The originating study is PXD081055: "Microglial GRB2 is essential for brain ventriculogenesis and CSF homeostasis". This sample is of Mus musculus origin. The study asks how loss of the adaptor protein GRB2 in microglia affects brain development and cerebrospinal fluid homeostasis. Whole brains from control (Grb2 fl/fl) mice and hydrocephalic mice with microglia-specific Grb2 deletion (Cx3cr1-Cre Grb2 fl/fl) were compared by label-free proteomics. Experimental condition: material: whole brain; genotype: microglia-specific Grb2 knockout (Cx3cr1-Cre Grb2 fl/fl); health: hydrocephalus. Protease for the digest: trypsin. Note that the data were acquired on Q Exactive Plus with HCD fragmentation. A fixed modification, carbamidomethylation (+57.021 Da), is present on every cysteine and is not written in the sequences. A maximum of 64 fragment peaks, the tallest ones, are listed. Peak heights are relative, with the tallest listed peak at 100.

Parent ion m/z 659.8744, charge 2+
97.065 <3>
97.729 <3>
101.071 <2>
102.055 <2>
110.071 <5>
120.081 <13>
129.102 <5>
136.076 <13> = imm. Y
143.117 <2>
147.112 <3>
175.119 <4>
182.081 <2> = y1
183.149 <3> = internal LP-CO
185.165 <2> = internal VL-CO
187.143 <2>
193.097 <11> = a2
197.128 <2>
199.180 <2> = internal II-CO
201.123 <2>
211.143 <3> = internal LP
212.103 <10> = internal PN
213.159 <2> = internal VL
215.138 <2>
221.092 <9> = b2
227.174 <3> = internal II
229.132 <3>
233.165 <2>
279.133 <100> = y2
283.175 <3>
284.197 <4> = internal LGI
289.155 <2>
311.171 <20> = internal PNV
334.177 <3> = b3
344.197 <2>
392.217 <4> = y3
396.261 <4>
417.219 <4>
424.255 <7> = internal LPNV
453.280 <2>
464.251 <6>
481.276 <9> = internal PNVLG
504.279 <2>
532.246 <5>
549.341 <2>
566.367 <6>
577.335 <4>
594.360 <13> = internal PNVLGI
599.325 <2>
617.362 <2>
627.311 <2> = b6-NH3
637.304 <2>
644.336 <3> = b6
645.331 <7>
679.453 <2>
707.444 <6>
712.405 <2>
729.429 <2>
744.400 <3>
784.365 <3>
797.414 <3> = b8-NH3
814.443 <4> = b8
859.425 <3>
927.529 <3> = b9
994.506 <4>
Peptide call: GYLPNVLGIIPY (prob. 99%)
Mods: none | Molecular formula: C65H99N13O16 | Monoisotopic mass: 1317.7333 Da | Error: +0.7 ppm | Intensity explained: 63% | Backbone bonds with an ion: 7 of 11 | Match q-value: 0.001 | Protein match: Mitochondrial adenyl nucleotide antiporter SLC25A23 (Slc25a23, Q6GQS1) | Location: 336-347 | Observed mass: 1317.734 Da | Specificity: one end was not made by the enzyme | Residues whose order the peaks leave open: G1-Y2, P4-V6, L7-G8